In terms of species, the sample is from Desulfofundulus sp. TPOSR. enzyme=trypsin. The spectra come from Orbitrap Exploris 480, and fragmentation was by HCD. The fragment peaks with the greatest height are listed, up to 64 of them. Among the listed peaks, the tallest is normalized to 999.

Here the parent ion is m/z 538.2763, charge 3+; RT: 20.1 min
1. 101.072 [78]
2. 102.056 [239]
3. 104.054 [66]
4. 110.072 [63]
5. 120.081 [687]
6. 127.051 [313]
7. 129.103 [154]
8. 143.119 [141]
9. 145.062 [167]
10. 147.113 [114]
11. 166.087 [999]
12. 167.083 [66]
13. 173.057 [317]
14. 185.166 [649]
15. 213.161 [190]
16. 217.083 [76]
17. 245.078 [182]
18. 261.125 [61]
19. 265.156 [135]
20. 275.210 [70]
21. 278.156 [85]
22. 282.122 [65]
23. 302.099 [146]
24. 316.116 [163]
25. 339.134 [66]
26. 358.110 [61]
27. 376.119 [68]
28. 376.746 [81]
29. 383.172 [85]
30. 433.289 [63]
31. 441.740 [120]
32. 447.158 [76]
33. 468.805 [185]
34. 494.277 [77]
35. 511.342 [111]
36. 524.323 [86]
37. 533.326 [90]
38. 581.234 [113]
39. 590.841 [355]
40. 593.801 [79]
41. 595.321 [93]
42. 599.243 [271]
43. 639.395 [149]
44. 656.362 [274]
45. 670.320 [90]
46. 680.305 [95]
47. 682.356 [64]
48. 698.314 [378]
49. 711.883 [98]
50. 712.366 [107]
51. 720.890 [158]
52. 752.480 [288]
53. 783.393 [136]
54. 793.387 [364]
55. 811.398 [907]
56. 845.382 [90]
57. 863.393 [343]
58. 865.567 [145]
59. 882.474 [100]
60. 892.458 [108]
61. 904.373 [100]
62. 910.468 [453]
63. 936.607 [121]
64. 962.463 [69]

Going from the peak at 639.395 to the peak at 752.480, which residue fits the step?
The peaks are 113.085 apart, matching leucine or isoleucine (L/I) with residue mass 113.084.

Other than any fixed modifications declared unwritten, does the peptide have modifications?
No, none.

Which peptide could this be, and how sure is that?
GDEMDEAIIQHVKK
Estimated confidence: 99%

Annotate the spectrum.
y10(2+): 590.841
b2: 173.057
y6: 752.480
y11(2+): 656.362
immonium E: 102.056
y8(2+): 468.805
a2: 145.062
internal DEA: 316.116
y12(2+): 720.890
y1-H2O: 129.103
y5: 639.395
b3: 302.099
y7: 865.567
y8: 936.607
y1: 147.113
y4: 511.342
y12-NH3(2+): 712.366
y12-H2O(2+): 711.883
y9(2+): 533.326
y9-H2O(2+): 524.323
y6(2+): 376.746
immonium Q: 101.072
internal MDEA: 447.158
y2: 275.210
internal DEM: 376.119
immonium M: 104.054
immonium H: 110.072
y7(2+): 433.289
internal DEM-H2O: 358.110

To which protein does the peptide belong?
Cell shape-determining protein MreB (mreB, A0A6N7IN01, Desulfofundulus thermobenzoicus), residues 184 to 197; number of other genes with the same peptide: 1.

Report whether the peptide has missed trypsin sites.
1 (after K13).

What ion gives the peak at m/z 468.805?
The ion y8(2+) accounts for m/z 468.805: the last 8 residues (AIIQHVKK), charge 2+.